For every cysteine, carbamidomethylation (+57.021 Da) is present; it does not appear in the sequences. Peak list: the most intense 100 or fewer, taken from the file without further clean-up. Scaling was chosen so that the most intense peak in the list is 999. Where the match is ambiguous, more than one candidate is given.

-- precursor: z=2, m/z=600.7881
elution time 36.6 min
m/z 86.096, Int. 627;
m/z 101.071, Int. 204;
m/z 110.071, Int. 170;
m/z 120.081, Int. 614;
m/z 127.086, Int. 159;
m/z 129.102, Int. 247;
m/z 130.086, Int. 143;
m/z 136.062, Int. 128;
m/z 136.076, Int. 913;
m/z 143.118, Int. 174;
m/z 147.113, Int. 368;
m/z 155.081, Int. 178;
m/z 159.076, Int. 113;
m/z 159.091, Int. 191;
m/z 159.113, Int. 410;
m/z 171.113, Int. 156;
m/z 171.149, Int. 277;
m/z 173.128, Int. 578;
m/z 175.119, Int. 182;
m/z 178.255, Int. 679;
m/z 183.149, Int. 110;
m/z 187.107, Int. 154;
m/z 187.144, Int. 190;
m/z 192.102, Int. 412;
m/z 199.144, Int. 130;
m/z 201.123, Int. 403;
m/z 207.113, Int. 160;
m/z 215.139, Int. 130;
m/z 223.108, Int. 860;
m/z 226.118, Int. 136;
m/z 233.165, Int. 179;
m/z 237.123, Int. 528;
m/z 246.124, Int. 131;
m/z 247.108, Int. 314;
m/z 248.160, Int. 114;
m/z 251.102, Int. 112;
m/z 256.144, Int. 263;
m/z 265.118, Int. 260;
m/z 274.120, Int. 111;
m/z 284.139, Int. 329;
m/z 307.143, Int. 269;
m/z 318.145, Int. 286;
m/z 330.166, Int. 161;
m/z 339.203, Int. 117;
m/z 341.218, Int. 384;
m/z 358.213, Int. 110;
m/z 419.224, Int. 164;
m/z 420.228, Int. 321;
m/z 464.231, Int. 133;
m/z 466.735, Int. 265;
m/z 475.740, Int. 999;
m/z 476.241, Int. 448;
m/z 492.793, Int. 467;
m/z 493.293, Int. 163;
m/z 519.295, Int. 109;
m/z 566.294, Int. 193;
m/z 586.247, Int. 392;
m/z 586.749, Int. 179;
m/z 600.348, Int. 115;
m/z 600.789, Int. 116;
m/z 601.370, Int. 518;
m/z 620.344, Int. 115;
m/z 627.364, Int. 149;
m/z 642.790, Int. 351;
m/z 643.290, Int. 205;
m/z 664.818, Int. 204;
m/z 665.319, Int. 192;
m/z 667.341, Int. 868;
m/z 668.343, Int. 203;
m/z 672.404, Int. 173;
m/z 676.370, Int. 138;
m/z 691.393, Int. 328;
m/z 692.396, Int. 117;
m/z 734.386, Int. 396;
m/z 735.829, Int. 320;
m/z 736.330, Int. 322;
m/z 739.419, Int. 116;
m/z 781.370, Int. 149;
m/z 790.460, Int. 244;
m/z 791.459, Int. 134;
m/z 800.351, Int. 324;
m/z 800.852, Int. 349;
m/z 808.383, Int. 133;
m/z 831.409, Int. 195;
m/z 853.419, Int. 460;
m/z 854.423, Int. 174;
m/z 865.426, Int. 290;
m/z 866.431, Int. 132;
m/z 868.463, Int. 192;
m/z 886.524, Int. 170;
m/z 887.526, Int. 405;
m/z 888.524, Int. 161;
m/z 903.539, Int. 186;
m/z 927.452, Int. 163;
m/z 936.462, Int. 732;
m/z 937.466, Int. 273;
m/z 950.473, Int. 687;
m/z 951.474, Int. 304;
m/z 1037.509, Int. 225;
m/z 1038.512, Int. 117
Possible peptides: {"YTAMNTVLCK": "90%"}
Molecular formula: C51H85N13O16S2 | Error: -5.2 ppm | Intensity explained: 24% | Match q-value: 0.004 | Organism: Homo sapiens | Neutral mass: 1199.562 Da | Termini: one end was not made by the enzyme
Fragment ions: immonium Y at 136.08 | y(8) at 936.46 | immonium L/I at 86.10 | a(2) at 237.12 | y(6) at 734.39 | y(1) at 147.11 | y(3) at 420.23 | b(2)-H2O at 247.11 | y(7) at 865.43 | b(3)-H2O at 318.15 | y(8) iso1 at 937.47 | y(2) at 307.14 | b(2) at 265.12 | y(1)-H2O at 129.10 | y(9) at 1037.51 | y(1)-NH3 at 130.09 | y(7) iso1 at 866.43 | y(9) iso1 at 1038.51 | prec^2 at 600.79 | y(5) at 620.34 | y(4) at 519.30

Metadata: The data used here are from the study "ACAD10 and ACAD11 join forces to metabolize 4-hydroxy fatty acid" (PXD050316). Material from Homo sapiens was analysed. The study examines how ACAD10 and ACAD11 metabolize 4-hydroxy fatty acids and how ACAD10 is internally cleaved during maturation. This dataset contains proteomic analysis of HA-tagged ACAD10 pulled down from HepG2 cells, used to map the internal cleavage site of ACAD10 by searching with trypsin or GluC (semi-specific) digestion settings. Cleaved with trypsin. Peptides were fragmented with HCD and the spectra were recorded on Orbitrap Fusion Lumos.